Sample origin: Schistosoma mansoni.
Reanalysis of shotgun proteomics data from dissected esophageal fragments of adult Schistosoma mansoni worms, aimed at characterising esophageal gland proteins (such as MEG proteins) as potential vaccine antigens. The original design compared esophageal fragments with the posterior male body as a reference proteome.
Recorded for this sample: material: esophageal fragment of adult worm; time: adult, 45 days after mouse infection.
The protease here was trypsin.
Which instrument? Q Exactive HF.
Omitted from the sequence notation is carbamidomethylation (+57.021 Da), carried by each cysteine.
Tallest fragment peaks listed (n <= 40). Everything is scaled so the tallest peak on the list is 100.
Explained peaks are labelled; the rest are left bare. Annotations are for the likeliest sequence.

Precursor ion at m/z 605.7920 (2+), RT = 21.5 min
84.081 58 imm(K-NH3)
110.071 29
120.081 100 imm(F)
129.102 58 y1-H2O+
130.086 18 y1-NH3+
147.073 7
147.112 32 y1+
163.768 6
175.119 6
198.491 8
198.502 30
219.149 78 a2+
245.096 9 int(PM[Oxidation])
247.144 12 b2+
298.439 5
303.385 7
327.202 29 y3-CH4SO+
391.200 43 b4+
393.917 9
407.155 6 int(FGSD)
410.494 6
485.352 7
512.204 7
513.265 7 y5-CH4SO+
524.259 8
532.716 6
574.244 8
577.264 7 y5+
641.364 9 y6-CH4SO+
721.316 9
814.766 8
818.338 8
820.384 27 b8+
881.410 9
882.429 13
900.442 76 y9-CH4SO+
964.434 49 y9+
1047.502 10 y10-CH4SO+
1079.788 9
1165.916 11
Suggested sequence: VFGSDKGEPM[Oxidation]K, probability 99%
PTMs: oxidation on M10
Formula: C52H83N13O18S
Calculated mass: 1209.5700 Da
Error: -0.4 ppm
Explained intensity: 74%
Cleavages seen: 5 of 10
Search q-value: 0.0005
Observed mass: 1209.569 Da
Residues the ladder does not order: V1-F2, G3-S4, D5-K6, G7-E8, P9-M10